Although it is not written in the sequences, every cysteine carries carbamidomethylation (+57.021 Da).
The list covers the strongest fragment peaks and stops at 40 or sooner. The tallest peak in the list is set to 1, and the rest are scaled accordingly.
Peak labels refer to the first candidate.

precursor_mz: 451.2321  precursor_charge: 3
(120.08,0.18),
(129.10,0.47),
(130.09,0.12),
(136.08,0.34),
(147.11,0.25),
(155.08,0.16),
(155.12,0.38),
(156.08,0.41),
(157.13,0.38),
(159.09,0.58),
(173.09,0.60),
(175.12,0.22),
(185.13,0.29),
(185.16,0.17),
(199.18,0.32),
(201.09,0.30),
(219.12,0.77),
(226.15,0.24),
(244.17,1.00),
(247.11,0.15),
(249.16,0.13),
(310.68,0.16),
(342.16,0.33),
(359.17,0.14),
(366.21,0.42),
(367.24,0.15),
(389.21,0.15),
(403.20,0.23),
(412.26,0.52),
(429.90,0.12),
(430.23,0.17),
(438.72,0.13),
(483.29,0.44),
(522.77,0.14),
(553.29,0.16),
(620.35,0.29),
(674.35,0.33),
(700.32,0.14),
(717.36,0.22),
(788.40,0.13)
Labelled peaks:
ion	m/z
y1-H2O	129.10
y1-NH3	130.09
y1	147.11
imm(W)	159.09
a2	219.12
y2-H2O	226.15
y2	244.17
b2	247.11
y6^2	310.68
y4	412.26
parent-CH4SO^3	429.90
parent-CH4SO^3 M+1	430.23
y5	483.29
y10^2	553.29
y6	620.35
Leading candidate: M[+15.9949]VADLWHAPAPK
Estimated confidence: 0.99
Mods: oxidation on M1 | Elemental formula: C62H94N16O16S | Mass error: -0.7 ppm | Intensity explained: 46% | Bonds covered: 6 of 11 | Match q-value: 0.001 | Order not fixed by the main ion series: M1-V2, A3-W6, P9-A10

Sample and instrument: organism=Escherichia coli. Sample conditions: material: cells; medium: M9 minimal medium with glucose; extract: TCA-acetone protein extract, FASP tryptic digest; treatment: 13C-glucose labelling; dose: 5% 13C atom abundance. The digesting enzyme was trypsin. These are HCD spectra acquired on Orbitrap Fusion.